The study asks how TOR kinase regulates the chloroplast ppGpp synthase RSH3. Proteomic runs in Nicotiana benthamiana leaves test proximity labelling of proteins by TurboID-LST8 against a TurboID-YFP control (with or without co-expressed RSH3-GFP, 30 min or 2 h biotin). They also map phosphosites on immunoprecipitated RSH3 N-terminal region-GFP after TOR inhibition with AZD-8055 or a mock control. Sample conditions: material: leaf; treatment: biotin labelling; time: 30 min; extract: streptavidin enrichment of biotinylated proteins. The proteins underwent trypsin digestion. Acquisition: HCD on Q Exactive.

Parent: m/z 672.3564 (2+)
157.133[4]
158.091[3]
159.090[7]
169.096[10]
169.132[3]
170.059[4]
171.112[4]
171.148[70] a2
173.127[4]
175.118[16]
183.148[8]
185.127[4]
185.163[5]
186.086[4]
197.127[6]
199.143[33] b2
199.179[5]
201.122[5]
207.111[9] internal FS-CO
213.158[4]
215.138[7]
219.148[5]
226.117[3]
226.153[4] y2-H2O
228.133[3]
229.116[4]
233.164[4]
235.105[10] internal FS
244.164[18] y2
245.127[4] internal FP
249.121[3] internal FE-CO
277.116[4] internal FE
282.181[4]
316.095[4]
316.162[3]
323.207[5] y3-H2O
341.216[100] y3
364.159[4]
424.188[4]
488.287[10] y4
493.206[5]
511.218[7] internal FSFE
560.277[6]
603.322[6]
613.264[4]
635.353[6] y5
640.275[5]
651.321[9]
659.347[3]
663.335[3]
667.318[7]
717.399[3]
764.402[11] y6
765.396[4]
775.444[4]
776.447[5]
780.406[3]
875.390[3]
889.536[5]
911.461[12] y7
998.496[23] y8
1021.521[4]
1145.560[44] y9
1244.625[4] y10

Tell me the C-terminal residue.
It is lysine (K).

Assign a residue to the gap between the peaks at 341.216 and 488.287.
The match is phenylalanine (F): gap 147.071, residue mass 147.068.

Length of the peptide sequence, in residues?
Length: 11 residues.

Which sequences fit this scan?
VVFSFEFFPPK
Chance of being right: 99%

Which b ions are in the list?
b2.

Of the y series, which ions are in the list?
y2, y3, y4, y5, y6, y7, y8, y9 and y10.

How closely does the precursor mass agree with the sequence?
The calculated m/z equals 672.3554; accordingly, the error equals +1.6 ppm.